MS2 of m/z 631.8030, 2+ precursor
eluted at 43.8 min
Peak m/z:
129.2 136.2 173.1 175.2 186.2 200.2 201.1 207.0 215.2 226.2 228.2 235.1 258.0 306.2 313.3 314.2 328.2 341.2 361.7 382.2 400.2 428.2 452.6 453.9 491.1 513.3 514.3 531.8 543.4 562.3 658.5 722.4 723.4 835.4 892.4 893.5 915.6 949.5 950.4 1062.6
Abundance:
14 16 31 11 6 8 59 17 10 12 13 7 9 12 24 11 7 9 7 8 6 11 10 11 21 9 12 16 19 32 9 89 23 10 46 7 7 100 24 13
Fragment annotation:
y(1) 175.2
y(2) 306.2
y(5) 562.3
y(6) 722.4
y(6) 2+ 361.7
y(7) 835.4
y(8) 892.4
y(9) 949.5
y(10) 1062.6
y(10) 2+ 531.8
b(2) 201.1
b(3) 314.2
b(5) 428.2
a(2) 173.1
a(5) 400.2
a(6) 513.3
y(6) M+1 723.4
y(8) M+1 893.5
y(9) M+1 950.4
Call: AEIGGIC(+57.02)ANAMR (very strong)
Modifications: carbamidomethylation on C7 | Theoretical neutral mass: 1261.5907 Da | Protein: Biotin carboxylase (accC, A0A1S1P342) | Residues: 253-264 | Neutral mass: 1261.591 Da

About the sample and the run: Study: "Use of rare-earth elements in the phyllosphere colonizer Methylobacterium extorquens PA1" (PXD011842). The material is from Methylorubrum extorquens PA1. Conditions of this sample: strain: PA1; material: bacterial cells. The digesting enzyme was trypsin. Acquired on Orbitrap Fusion with HCD. MS2 resolution: low (0.5 m/z tolerance).